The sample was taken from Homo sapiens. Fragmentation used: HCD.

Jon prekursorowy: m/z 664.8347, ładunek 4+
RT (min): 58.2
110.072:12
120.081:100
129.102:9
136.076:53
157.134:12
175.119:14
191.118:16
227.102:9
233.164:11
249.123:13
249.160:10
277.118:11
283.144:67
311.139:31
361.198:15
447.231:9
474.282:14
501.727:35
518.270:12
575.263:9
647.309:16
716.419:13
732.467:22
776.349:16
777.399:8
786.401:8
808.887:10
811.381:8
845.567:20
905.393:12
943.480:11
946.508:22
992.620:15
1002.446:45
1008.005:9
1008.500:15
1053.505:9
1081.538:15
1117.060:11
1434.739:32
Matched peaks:
| m/z | ion |
|---|---|
| 110.07 | immonium H |
| 120.08 | immonium F |
| 136.08 | immonium Y |
| 249.12 | int. FE-CO |
| 277.12 | int. FE |
| 283.14 | a2 |
| 311.14 | b2 |
| 716.42 | y5 |
| 777.40 | y12-H2O++ |
| 786.40 | y12++ |
| 943.48 | y15++ |
| 946.51 | y7 |
| 1008.01 | y16++ |
| 1008.50 | y16++ 13C |
| 1081.54 | y17++ |
| 1117.06 | y18++ |
| 1434.74 | y11 |
Putative peptide: FYLAFENSLHPDYITEKLWRN [highly likely]
Molecular formula: C126H178N30O34
Monoisotopic mass: 2655.3122 Da
Mass error: -0.9 ppm
Intensity explained: 55%
Neutral mass: 2655.310 Da
Stretches of unproven order: F1-Y2, N7-L9, P11-I14, T15-E16, K17-N21